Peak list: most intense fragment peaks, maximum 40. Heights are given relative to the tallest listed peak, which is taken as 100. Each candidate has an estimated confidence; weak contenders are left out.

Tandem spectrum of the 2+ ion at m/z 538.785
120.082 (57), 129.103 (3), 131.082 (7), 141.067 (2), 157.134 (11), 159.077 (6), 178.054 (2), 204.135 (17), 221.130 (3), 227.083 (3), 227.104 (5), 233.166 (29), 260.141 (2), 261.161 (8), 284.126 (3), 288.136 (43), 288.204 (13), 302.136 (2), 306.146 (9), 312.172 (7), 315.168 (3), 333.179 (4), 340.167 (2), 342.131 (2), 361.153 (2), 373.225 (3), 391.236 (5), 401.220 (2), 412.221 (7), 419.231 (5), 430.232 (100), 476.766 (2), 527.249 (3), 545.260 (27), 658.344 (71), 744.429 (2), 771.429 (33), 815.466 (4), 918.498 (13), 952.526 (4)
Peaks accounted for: y2 +GK (204.135) | y3 +E (333.179) | y4 +P (430.232) | y5 +D (545.260) | y6 +I (658.344) | y7 +I (771.429) | y8 +F (918.498) | b2 +GT (159.077) | b3 +F (306.146) | b4 +I (419.231) | y1-H2O (129.103) | y3-H2O (315.168) | y4-H2O (412.221) | y5-H2O (527.249) | b2-H2O (141.067) | b3-H2O (288.136) | b4-H2O (401.220) | a2 (131.082) | a4 (391.236) | int PE (227.104) | int FI-CO (233.166) | int FI (261.161) | int PEG (284.126) | int DPE (342.131) | imm F (120.082)
Call: GTFIIDPEGK (0.99)
Modifications: none
Chemical formula: C49H77N11O16
Share of listed intensity explained: 88%
Measured neutral mass: 1075.555 Da

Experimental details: Species of origin: Candidatus Kuenenia stuttgartensis. The sample: run type: fraction series; strain: CSTR1; material: cell extract; extract: size exclusion fraction F18 (0.5 mL); fraction: F18. Proteins were subjected to digestion with trypsin. MS/MS on Orbitrap Fusion, fragmentation by HCD.